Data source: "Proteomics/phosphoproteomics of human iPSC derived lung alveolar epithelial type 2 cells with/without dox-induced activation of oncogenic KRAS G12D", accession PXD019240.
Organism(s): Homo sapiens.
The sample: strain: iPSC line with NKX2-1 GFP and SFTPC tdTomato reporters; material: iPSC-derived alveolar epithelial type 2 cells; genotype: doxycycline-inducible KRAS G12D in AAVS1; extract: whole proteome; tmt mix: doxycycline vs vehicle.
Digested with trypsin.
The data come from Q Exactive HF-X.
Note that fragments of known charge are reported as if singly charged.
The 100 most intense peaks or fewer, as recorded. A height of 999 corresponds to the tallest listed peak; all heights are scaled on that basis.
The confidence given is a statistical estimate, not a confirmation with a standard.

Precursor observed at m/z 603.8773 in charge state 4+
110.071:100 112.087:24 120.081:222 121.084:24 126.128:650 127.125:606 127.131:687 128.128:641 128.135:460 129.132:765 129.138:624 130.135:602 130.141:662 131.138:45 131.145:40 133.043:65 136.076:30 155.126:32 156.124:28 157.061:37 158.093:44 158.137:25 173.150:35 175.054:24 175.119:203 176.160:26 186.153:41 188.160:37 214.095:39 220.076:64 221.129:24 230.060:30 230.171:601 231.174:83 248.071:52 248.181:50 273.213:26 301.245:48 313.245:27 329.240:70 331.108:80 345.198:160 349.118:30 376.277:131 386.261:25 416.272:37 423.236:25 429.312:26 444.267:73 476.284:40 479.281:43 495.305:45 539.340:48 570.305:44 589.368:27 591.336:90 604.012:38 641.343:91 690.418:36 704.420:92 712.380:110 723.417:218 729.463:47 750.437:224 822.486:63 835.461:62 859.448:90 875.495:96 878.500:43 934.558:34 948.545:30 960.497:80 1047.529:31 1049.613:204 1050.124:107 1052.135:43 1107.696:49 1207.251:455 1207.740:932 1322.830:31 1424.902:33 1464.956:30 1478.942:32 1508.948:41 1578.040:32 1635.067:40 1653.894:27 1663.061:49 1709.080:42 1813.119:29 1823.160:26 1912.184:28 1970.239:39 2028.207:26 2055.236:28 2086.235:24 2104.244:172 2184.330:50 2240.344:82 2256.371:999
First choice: (+229.16)-DVFLMLK(+229.16)K(+229.16)PNYK(+229.16)
Estimated confidence: 0.99
Elemental formula: C103[13C]16H194N20[15N]4O25S; Calculated mass: 2411.4786 Da; Precursor error: +0.6 ppm; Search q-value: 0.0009; Protein's organism: Homo sapiens; Residues whose order the peaks leave open: P9-N10
Marked peaks: 120.081 is immonium F, 121.084 is immonium F M+1, 126.128 is reporter, 127.125 is reporter, 127.131 is reporter, 128.128 is reporter, 128.135 is reporter, 129.132 is reporter, 129.138 is reporter, 130.135 is reporter, 130.141 is reporter, 131.138 is reporter, 131.145 is reporter, 136.076 is immonium Y, 230.171 is tag ion, 231.174 is tag ion M+1, 345.198 is b1, 376.277 is y1, 416.272 is a2, 444.267 is b2, 539.340 is y2, 591.336 is b3, 704.420 is b4, 750.437 is y4, 835.461 is b5, 948.545 is b6, 1107.696 is y5, 1464.956 is y6, 1578.040 is y7, 1635.067 is a8, 1663.061 is b8, 1709.080 is y8